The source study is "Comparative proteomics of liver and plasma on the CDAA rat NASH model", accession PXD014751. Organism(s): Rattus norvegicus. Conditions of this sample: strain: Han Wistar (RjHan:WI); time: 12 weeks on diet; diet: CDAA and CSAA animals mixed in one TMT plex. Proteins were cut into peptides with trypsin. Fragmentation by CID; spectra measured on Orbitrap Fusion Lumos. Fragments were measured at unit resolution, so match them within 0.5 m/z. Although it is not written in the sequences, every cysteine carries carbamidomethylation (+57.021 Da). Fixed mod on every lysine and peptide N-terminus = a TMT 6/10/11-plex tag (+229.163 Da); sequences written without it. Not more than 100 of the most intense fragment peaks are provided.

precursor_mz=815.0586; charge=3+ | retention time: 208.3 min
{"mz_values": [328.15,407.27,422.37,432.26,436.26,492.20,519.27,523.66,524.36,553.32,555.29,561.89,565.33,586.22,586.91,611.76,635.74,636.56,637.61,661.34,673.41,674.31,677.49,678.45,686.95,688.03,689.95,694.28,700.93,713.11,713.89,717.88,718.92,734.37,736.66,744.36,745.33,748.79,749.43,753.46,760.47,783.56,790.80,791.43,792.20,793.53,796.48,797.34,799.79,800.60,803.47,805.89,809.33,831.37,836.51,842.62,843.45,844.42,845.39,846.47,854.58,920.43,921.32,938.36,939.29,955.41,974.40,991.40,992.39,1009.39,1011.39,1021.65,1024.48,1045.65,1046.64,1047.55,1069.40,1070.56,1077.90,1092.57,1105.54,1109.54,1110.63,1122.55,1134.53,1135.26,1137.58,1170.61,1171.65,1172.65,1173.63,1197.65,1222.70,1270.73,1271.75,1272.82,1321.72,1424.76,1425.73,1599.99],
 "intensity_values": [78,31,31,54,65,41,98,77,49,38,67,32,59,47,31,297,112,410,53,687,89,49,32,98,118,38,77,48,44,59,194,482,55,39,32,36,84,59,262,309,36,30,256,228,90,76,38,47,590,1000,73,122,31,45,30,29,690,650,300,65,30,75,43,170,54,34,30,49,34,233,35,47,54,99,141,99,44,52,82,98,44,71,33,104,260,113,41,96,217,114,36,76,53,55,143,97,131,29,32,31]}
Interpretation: CVALSAYDLVLAEDEEM[Oxidation]NR (90%)
PTMs: oxidation on M17 | Formula: C100[13C]4H168N25[15N]O37S2 | Monoisotopic mass: 2442.1610 Da | Error: -2.9 ppm | Matched intensity: 30% | Backbone bonds with an ion: 13 of 18 | Measured neutral mass: 2442.154 Da | Termini: one end was not made by the enzyme | Residues the ladder does not order: C1-L4, Y7-D8, E13-D14
Fragment matches:
436.26,y3
561.89,y9++
565.33,y4
611.76,b9++ or y10++
661.34,b10++
673.41,b4
674.31,b4 13C
694.28,y5
717.88,b11++
753.46,b12++
760.47,b5
791.43,y6-H2O
831.37,b6
842.62,y14++
920.43,y7-H2O
938.36,y7
939.29,y7 13C
991.40,y8-H2O
1009.39,y8
1077.90,b17++
1109.54,b8
1110.63,b8 13C
1122.55,y9
1135.26,b18++
1222.70,b9
1321.72,b10